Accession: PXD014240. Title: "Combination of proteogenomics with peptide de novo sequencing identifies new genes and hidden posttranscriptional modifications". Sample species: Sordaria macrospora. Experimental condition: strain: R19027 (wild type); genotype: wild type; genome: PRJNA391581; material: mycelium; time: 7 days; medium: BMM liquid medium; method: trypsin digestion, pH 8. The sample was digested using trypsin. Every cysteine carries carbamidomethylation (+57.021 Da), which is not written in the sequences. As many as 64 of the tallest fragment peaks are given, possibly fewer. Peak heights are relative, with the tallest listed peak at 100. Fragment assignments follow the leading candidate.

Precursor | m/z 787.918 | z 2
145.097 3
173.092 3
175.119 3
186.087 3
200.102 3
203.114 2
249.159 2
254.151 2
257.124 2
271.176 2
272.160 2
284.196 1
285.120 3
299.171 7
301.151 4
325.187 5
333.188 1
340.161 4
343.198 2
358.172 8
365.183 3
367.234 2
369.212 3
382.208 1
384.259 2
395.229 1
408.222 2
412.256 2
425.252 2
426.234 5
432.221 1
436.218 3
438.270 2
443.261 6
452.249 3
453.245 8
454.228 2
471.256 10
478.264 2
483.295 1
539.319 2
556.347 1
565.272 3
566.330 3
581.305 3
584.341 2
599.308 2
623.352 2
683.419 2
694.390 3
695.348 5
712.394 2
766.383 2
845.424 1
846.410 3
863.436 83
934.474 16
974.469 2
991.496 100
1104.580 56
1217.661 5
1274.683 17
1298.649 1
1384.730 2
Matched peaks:
y1 +R: 175.119
y3 +SA: 333.188
y5 +FT: 581.305
y7 +GG: 695.348
y8 +A: 766.383
y9 +P: 863.436
y9++: 432.221
y10 +A: 934.474
y11 +G: 991.496
y12 +I: 1104.580
y13 +L: 1217.661
y14 +G: 1274.683
b2 +TA: 173.092
b3 +Q: 301.151
b4 +G: 358.172
b5 +L: 471.256
b6 +I: 584.341
b8 +GA: 712.394
y9-H2O: 845.424
y9-NH3: 846.410
y11-NH3: 974.469
y15-H2O: 1384.730
b4-H2O: 340.161
b5-H2O: 453.245
b5-NH3: 454.228
b6-H2O: 566.330
b7-H2O: 623.352
b8-H2O: 694.390
a2: 145.097
a5: 443.261
a6: 556.347
int(QG): 186.087
int(AQ): 200.102
int(AQG): 257.124
int(GLI): 284.196
int(QGL): 299.171
int(QGLI): 412.256
Best hit: TAQGLIGAPAGGFTSAR, almost certain, 99%
Chemical formula: C68H111N21O22 | Calculated mass: 1573.8213 Da | Cleavages seen: 12 of 16 | From protein: Probable glucan endo-1,3-beta-glucosidase eglC (SMACR_00971, A0A8S8ZLF7) | Protein positions: 47-63 | Precursor neutral mass: 1573.821 Da | Residues the ladder does not order: T1-A2, F13-T14, S15-A16